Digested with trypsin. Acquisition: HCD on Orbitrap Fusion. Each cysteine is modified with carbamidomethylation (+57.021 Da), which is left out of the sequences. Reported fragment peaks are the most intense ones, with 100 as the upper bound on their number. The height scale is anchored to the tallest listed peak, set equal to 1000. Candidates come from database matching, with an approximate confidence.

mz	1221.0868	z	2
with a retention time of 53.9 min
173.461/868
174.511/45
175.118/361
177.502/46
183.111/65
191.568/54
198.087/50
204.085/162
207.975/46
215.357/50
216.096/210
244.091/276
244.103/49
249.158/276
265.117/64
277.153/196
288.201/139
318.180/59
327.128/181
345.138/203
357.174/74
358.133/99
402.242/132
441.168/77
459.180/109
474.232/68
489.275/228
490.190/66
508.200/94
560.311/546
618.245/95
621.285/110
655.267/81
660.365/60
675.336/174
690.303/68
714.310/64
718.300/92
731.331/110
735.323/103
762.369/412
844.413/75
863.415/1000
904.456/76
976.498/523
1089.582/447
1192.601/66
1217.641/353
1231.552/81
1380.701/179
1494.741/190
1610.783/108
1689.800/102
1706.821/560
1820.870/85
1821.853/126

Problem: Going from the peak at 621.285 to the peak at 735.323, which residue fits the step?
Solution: A gap of 114.038 fits asparagine (N), residue mass 114.043.

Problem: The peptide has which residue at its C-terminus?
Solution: It is arginine (R).

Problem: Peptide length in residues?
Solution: It has 21 residues.

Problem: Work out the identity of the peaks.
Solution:
- 175.118: y1
- 288.201: y2
- 402.242: y3
- 489.275: y4
- 560.311: y5
- 675.336: y6
- 762.369: y7
- 863.415: y8
- 976.498: y9
- 1089.582: y10
- 1217.641: y11
- 1380.701: y12
- 1494.741: y13
- 1706.821: y15
- 1820.870: y16
- 277.153: b2
- 621.285: b5
- 735.323: b6
- 1689.800: y15-NH3
- 474.232: b4-H2O
- 718.300: b6-NH3
- 249.158: a2
- 198.087: internal TN-H2O
- 216.096: internal TN
- 244.091: internal NE
- 265.117: internal YT
- 327.128: internal NPD
- 345.138: internal TNE
- 358.133: internal NEN
- 441.168: internal NPDN
- 459.180: internal TNEN
- 490.190: internal PDNY
- 508.200: internal YTNE
- 618.245: internal PDNYQ
- 731.331: internal PDNYQL

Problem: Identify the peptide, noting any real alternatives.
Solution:
1. LYTNENPDNYQLITSDASNIR [99%]

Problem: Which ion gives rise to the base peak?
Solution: Peak at m/z 863.415, assigned y8: the last 8 residues (TSDASNIR), charge 1+.

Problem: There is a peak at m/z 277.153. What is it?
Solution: m/z 277.153 represents b2, namely the first 2 residues (LY), charge 1+.

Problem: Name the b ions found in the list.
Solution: b2, b5 and b6.

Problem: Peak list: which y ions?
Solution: y1, y2, y3, y4, y5, y6, y7, y8, y9, y10, y11, y12, y13, y15 and y16.